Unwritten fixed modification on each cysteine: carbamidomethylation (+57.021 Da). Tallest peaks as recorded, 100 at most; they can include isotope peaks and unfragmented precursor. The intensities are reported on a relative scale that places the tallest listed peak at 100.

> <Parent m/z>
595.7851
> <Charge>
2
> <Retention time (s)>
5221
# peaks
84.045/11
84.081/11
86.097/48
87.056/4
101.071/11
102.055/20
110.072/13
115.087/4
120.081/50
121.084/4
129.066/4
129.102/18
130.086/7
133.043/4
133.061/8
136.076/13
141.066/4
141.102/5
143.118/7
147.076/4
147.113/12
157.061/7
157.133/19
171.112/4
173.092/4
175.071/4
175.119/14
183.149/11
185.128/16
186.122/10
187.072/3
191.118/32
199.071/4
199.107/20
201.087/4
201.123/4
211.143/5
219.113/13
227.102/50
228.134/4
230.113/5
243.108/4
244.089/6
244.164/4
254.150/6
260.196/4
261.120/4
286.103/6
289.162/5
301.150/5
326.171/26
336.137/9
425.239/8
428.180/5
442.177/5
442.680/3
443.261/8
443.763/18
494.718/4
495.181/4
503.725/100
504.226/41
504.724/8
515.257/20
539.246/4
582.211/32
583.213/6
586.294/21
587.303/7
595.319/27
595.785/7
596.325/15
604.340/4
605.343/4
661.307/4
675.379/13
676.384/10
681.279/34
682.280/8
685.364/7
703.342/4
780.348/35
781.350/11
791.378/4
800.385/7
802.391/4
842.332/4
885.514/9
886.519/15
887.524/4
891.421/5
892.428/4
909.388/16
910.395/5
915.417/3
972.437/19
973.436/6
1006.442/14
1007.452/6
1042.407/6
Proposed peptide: LAPEVVSCCR
Assignment confidence: 99%
Lower-ranked matches: none in contention
Molecular formula: C48H83N15O16S2 | Bond coverage: 8 of 9 | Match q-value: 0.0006 | Neutral mass: 1189.556 Da | Residues whose order the peaks leave open: none
Peak identities: 175.119 (y1) | 495.181 (y3) | 582.211 (y4) | 681.279 (y5) | 780.348 (y6) | 909.388 (y7) | 1006.442 (y8) | 503.725 (y8++) | 539.246 (y9++) | 185.128 (b2) | 494.718 (y8-H2O++) | 157.133 (a2) | 595.785 (p++) | 326.171 (int PEV) | 425.239 (int PEVV) | 84.045 (E-H2O immonium) | 86.097 (L/I immonium) | 102.055 (E immonium) | 133.043 (C(cam) immonium) | 504.226 (y8++ M+1) | 504.724 (y8++ M+2) | 583.213 (y4 M+1) | 682.280 (y5 M+1) | 781.350 (y6 M+1) | 910.395 (y7 M+1) | 1007.452 (y8 M+1)

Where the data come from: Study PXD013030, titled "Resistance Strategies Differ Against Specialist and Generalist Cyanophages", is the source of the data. Sample conditions: organism: Synechococcus; treatment: cyanophage infection. Proteins were proteolysed with trypsin. Precursors were fragmented using HCD; instrument: Q Exactive.